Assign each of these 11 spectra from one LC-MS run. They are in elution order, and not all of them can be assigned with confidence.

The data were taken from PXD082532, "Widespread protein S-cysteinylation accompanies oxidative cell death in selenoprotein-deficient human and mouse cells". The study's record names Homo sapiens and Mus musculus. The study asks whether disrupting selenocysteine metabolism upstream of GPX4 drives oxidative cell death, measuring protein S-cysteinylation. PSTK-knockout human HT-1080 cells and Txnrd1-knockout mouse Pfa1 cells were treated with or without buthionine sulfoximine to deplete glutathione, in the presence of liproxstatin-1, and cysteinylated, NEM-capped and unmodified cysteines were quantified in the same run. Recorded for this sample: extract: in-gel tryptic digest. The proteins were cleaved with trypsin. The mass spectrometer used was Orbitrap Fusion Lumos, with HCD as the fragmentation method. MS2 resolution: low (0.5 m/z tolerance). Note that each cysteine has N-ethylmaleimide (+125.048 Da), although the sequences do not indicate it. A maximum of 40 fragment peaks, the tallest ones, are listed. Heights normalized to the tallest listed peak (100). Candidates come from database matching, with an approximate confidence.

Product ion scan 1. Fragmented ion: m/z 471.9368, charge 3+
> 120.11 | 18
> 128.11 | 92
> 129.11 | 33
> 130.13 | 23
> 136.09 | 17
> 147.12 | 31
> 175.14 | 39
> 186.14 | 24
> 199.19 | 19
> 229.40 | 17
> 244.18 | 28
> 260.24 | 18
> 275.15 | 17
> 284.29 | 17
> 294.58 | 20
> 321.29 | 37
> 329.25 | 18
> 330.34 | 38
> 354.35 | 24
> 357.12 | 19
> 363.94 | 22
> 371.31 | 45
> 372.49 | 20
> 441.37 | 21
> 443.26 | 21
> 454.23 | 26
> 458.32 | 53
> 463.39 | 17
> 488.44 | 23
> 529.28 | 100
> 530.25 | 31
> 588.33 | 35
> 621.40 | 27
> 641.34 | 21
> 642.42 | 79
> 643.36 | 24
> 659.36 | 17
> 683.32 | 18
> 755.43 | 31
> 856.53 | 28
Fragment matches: y1+ +R (175.14) | y3+ +PV (371.31) | y3++ (186.14) | y4+ +S (458.32) | y5+ +A (529.28) | y6+ +L (642.42) | y7+ +L (755.43) | y8+ +T (856.53) | b2+ +[Acetyl]-IQ (284.29) | b5+ +HHT (659.36) | b5++ (330.34) | b7++ +LL (443.26) | y9-H2O++ (488.44) | b5-H2O+ (641.34) | a1+ (128.11) | y5+ isotope (530.25) | y6+ isotope (643.36)
Proposed peptide: [Acetyl]-IQHHTLLASPVR - 0.75

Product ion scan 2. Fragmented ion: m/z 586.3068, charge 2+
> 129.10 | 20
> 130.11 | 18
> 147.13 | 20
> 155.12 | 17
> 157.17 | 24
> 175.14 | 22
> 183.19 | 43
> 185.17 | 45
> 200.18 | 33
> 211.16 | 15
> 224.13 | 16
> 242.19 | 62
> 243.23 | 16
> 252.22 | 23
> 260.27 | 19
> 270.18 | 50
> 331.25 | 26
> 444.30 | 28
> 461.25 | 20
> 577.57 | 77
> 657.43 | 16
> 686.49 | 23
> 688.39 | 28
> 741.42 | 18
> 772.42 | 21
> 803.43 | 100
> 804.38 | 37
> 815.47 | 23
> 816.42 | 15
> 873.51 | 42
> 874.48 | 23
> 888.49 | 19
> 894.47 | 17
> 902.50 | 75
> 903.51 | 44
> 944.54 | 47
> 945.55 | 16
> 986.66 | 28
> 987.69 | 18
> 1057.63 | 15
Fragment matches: y1+ +R (175.14) | y4+ +TGQ (461.25) | y6+ +NI (688.39) | y7+ +D (803.43) | y8+ +V (902.50) | b2+ +[Acetyl]-NL (270.18) | y4-NH3+ (444.30) | b2-H2O+ (252.22) | a1+ (129.10) | a2+ (242.19) | b1+ or y1-H2O+ (157.17) | precursor-H2O++ (577.57) | y7+ isotope (804.38) | y8+ isotope (903.51)
Proposed peptide: [Acetyl]-NLVDNITGQR - 0.85
Formula: C48H82N16O18
Monoisotopic mass: 1170.5993 Da
Explained intensity: 50%
Backbone bonds with an ion: 5 of 9

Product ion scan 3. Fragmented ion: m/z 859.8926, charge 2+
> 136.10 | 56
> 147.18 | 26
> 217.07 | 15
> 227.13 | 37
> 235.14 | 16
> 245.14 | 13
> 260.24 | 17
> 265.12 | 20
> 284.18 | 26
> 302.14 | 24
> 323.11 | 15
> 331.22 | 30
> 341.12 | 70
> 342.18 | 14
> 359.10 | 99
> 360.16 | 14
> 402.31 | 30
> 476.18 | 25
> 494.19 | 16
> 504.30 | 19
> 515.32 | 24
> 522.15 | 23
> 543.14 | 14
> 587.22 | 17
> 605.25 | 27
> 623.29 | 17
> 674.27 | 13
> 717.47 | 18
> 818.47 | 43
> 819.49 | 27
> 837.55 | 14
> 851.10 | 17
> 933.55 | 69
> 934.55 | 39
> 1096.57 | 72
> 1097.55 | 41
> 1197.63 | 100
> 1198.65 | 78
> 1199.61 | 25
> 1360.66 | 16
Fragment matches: y1+ +K (147.18) | y2+ +I (260.24) | y3+ +A (331.22) | y4+ +A (402.31) | y5+ +L (515.32) | y7+ +SD (717.47) | y8+ +T (818.47) | y9+ +D (933.55) | y10+ +Y (1096.57) | y11+ +T (1197.63) | y12+ +Y (1360.66) | b2+ +[Acetyl]-SD (245.14) | b3+ +G (302.14) | b4+ +G (359.10) | b5+ +Y (522.15) | b6+ +T (623.29) | b2-H2O+ (227.13) | b3-H2O+ (284.18) | b4-H2O+ (341.12) | b5-H2O+ (504.30) | b6-H2O+ (605.25) | a2+ (217.07) | a5+ (494.19) | precursor-H2O++ (851.10) | imm(Y) (136.10) | b4+ isotope (360.16) | y8+ isotope (819.49) | y9+ isotope (934.55) | y10+ isotope (1097.55) | y11+ isotope (1198.65)
Proposed peptide: [Acetyl]-SDGGYTYDTSDLAAIK - 0.60

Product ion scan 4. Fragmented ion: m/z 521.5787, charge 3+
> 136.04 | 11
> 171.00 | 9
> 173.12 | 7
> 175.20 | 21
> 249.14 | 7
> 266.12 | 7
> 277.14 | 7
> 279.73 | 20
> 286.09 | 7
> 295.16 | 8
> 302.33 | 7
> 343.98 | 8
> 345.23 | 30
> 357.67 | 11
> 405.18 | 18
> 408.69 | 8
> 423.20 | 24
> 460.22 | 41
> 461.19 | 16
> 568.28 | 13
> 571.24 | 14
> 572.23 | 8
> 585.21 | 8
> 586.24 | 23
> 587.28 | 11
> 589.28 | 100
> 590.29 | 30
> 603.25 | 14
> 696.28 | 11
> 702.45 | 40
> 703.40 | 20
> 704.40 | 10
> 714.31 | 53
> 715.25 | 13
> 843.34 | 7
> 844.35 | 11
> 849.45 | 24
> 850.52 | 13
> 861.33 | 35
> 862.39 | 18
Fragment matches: y1+ +R (175.20) | y3+ +AV (345.23) | y3++ (173.12) | y4+ +D (460.22) | y5+ +E (589.28) | y6+ +L (702.45) | y7+ +F (849.45) | b3+ +[Acetyl]-DHQ (423.20) | b4+ +Y (586.24) | b5+ +Q (714.31) | b5++ (357.67) | b6+ +F (861.33) | b2-H2O+ (277.14) | b3-H2O+ (405.18) | b4-H2O+ (568.28) | b5-H2O+ (696.28) | b6-H2O+ (843.34) | b6-NH3+ (844.35) | y5-H2O+ or y9++ (571.24) | imm(Y) (136.04) | y4+ isotope (461.19) | b4+ isotope (587.28) | y5+ isotope (590.29) | b5+ isotope (715.25) | y7+ isotope (850.52) | b6+ isotope (862.39)
Proposed peptide: [Acetyl]-DHQYQFLEDAVR - 0.85
Formula: C69H99N19O23
Monoisotopic mass: 1561.7161 Da
Explained intensity: 81%
Backbone bonds with an ion: 8 of 11

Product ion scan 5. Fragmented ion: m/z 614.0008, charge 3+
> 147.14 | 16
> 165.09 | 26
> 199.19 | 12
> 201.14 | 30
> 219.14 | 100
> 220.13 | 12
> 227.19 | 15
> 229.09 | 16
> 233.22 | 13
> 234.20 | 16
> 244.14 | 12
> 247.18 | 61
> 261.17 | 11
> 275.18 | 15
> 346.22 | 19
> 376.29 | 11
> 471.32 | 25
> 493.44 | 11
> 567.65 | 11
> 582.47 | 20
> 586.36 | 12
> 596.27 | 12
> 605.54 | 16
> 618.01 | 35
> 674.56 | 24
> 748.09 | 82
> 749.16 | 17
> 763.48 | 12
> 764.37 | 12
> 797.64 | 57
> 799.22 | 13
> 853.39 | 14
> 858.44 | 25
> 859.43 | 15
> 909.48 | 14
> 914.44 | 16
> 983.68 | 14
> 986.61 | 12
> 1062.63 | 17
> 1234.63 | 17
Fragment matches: y1+ +K (147.14) | y2+ +K (275.18) | y4+ +PV (471.32) | y7+ +EEE (858.44) | y8+ +K (986.61) | y9++ +F (567.65) | y10+ +T (1234.63) | y10++ (618.01) | y11++ +I (674.56) | y12++ +F (748.09) | y13++ +V (797.64) | b2+ +[Acetyl]-GF (247.18) | b3+ +V (346.22) | b2-H2O+ (229.09) | a2+ (219.14) | y7+ isotope (859.43)
Proposed peptide: [Acetyl]-GFVFITFKEEEPVKK - 0.80

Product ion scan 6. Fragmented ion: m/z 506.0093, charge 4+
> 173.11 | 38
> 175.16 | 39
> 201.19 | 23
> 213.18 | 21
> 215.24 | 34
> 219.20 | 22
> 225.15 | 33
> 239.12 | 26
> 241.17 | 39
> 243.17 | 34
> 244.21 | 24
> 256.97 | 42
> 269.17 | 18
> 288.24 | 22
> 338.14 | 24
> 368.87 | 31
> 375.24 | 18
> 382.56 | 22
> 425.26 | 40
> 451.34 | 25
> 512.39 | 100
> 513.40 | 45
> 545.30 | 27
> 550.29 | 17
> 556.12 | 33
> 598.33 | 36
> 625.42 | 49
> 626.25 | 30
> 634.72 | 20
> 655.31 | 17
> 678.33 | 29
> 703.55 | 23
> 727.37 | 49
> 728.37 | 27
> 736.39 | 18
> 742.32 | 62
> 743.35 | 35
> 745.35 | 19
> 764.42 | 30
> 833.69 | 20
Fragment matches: y1+ +R (175.16) | y2+ +L (288.24) | y3+ +H (425.26) | y3++ (213.18) | y4+ +S (512.39) | y5+ +L (625.42) | y12++ (703.55) | y14++ +EM (833.69) | b2+ +[Acetyl]-IS (243.17) | b2-H2O+ (225.15) | b5-H2O+ (598.33) | a2+ (215.24) | y9++ or y14+++ (556.12) | y11++ or b11++ (634.72) | y6-NH3+ or b6-NH3+ (736.39) | y4+ isotope (513.40)
Proposed peptide: [Acetyl]-ISIEMHGTLEDQLSHLR - 0.70

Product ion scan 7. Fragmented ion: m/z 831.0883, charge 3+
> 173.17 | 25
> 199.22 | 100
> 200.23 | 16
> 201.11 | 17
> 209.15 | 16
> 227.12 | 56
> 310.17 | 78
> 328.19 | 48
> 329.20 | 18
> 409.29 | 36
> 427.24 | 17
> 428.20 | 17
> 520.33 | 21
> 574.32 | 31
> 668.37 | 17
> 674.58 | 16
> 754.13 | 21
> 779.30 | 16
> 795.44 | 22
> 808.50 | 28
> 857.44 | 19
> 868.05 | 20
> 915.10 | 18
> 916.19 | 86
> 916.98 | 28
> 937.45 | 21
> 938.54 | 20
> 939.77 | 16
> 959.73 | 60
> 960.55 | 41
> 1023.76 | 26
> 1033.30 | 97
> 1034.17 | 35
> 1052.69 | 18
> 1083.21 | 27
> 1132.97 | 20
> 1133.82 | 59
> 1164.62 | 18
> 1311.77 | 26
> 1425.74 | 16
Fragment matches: y7+ (808.50) | y8+ +E (937.45) | y10+ +QV (1164.62) | y11+ +F (1311.77) | y16++ (916.19) | y18++ +FS (1033.30) | y20++ +TV (1132.97) | b2+ +[Acetyl]-AI (227.12) | b3+ +T (328.19) | b4+ +V (427.24) | b18++ (1023.76) | b2-H2O+ (209.15) | b3-H2O+ (310.17) | b4-H2O+ (409.29) | b16-H2O++ (915.10) | a2+ (199.22) | y5+ or b5+ (574.32) | y17++ or b17++ (959.73)
Proposed peptide: [Acetyl]-AITVFSPDGHLFQVEYAQEAVK - 0.90
Formula: C115H171N27O35
Monoisotopic mass: 2490.2431 Da
Explained intensity: 61%
Backbone bonds with an ion: 9 of 21

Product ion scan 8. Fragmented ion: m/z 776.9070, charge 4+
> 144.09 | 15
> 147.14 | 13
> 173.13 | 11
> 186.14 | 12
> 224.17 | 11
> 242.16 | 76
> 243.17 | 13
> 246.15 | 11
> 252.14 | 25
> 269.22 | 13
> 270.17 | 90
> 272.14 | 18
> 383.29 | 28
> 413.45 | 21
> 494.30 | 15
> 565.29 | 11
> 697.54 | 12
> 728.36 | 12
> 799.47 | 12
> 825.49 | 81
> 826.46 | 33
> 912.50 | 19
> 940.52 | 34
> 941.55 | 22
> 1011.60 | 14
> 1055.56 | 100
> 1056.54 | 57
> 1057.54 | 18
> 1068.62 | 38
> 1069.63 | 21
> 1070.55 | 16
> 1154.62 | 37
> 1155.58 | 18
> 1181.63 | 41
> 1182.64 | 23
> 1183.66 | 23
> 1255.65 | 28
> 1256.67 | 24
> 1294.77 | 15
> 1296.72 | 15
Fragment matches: y1+ +K (147.14) | y2+ +V (246.15) | y4+ +TF (494.30) | y5+ +A (565.29) | y6+ +Y (728.36) | y7+ +P (825.49) | y7++ (413.45) | y8+ +D (940.52) | y9+ +D (1055.56) | y10+ +V (1154.62) | y11+ +T (1255.65) | b2+ +[Acetyl]-NI (270.17) | b3+ +I (383.29) | b9+ (1068.62) | b10+ +I (1181.63) | b11+ +L (1294.77) | b12++ +V (697.54) | b2-H2O+ (252.14) | a2+ (242.16) | y7+ isotope (826.46) | y8+ isotope (941.55) | y9+ isotope (1056.54) | b9+ isotope (1069.63) | y10+ isotope (1155.58) | b10+ isotope (1182.64) | y11+ isotope (1256.67)
Proposed peptide: [Acetyl]-NIILEEGKEILVGDVGQTVDDPYATFVK - 0.75

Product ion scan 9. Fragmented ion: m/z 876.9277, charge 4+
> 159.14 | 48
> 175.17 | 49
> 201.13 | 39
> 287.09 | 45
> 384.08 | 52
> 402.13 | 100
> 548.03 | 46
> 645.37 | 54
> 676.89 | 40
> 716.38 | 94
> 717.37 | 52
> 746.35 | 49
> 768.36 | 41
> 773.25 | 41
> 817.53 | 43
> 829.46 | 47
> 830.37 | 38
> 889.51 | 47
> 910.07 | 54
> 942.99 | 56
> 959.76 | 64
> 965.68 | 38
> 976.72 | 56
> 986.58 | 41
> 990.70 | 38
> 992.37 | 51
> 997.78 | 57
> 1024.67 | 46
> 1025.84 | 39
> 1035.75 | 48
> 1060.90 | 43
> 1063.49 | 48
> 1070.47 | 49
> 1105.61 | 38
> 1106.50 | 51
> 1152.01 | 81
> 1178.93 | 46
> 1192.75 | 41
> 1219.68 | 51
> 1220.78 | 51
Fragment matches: y1+ +R (175.17) | y5+ (645.37) | y6+ +A (716.38) | y7+ +L (829.46) | y8+ +F (976.72) | y9+ +E (1105.61) | y10+ +N (1219.68) | y16++ (942.99) | y20++ (1178.93) | y25+++ (959.76) | y26+++ +N (997.78) | b2+ +[Acetyl]-ED (287.09) | b3+ +D (402.13) | y6+ isotope (717.37)
Proposed peptide: [Acetyl]-EDDLNSFNATDLKDLSSHQLNEFLAQTLQR - 0.35

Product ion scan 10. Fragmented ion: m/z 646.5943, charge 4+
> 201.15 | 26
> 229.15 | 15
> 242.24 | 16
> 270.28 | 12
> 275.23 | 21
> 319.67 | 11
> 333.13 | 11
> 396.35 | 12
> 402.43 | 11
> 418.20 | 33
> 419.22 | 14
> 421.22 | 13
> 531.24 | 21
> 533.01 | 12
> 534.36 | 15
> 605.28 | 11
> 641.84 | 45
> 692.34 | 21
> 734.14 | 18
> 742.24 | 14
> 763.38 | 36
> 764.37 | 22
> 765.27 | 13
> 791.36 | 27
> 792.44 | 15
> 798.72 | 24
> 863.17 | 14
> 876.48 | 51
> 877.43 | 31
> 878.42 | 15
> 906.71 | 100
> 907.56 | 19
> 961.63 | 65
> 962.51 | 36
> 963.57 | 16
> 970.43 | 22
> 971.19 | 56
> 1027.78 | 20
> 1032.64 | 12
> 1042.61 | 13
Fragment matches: y3+ +NIR (402.43) | y5++ +HV (319.67) | y12++ (742.24) | y13++ +L (798.72) | y14++ +E (863.17) | y15++ +S (906.71) | b3+ +[Acetyl]-LFD (418.20) | b4+ +L (531.24) | y2-H2O+ (270.28) | y16-H2O++ (961.63) | a2+ (275.23) | y9++ or y13+++ (533.01) | y16++ or b8-H2O+ (970.43)
Proposed peptide: [Acetyl]-LFDLIQSELYVRPDDVHVNIR - 0.75

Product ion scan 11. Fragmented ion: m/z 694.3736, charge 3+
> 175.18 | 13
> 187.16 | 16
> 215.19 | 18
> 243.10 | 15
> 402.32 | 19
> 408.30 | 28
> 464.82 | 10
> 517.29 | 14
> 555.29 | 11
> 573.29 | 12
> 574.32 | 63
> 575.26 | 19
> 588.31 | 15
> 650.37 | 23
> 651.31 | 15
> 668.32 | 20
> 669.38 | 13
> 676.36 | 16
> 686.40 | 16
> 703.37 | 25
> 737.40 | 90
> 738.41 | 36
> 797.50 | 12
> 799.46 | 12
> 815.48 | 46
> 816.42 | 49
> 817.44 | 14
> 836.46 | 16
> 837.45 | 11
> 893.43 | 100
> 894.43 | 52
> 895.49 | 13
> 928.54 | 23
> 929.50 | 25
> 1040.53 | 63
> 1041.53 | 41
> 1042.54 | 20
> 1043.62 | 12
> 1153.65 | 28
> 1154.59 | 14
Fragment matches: y1+ +R (175.18) | y3+ +VQ (402.32) | y4+ +D (517.29) | y5+ +G (574.32) | y6+ +Y (737.40) | y7+ +V (836.46) | y8+ +G (893.43) | y9+ +F (1040.53) | y10+ +L (1153.65) | b2+ +[Acetyl]-VT (243.10) | b5+ +PQS (555.29) | b6+ +L (668.32) | b7+ +F (815.48) | b7++ (408.30) | b8+ +I (928.54) | b8++ (464.82) | b6-H2O+ (650.37) | b7-H2O+ (797.50) | a2+ (215.19) | y5+ isotope (575.26) | y6+ isotope (738.41) | y8+ isotope (894.43) | y9+ isotope (1041.53) | y10+ isotope (1154.59)
Proposed peptide: [Acetyl]-VTPQSLFILFGVYGDVQR - 0.70